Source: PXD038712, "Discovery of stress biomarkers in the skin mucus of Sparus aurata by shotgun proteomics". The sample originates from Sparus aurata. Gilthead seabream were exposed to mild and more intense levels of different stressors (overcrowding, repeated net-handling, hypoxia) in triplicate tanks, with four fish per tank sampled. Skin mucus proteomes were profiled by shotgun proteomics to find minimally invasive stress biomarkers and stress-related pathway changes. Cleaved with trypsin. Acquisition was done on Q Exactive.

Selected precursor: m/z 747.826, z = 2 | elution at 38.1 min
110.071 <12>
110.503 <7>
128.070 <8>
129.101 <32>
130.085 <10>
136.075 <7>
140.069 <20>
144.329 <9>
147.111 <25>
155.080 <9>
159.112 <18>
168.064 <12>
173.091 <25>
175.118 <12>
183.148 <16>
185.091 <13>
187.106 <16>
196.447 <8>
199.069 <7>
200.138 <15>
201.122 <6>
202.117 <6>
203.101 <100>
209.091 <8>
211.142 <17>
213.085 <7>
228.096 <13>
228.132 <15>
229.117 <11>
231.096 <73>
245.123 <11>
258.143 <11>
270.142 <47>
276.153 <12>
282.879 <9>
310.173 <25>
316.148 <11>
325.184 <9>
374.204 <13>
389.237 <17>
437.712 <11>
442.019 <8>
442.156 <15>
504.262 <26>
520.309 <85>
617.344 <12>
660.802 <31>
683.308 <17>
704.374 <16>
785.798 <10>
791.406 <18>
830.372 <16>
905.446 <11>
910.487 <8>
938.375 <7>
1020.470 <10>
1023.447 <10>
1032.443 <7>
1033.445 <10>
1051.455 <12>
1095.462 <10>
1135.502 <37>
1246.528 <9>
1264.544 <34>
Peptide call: TEEDDNSSIDLEK (prob. 0.99)
Elemental formula: C59H95N15O30
Intensity explained: 42%
Backbone bonds with an ion: 11 of 12
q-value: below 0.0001
From protein: Phosphatidylinositol 4-phosphate 3-kinase C2 domain-containing subunit alpha (PIK3C2A, A0A671YHS2)
Organism: Sparus aurata
Measured neutral mass: 1493.637 Da
Order taken from the database: T1-E2
Peak identities: y1 +K (147.111) | y2 +E (276.153) | y3 +L (389.237) | y4 +D (504.262) | y5 +I (617.344) | y6 +S (704.374) | y7 +S (791.406) | y8 +N (905.446) | y9 +D (1020.470) | y10 +D (1135.502) | y11 +E (1264.544) | b2 +TE (231.096) | y1-H2O (129.101) | y1-NH3 (130.085) | y2-H2O (258.143) | y11-H2O (1246.528) | b2-H2O (213.085) | a2 (203.101) | int. SID (316.148)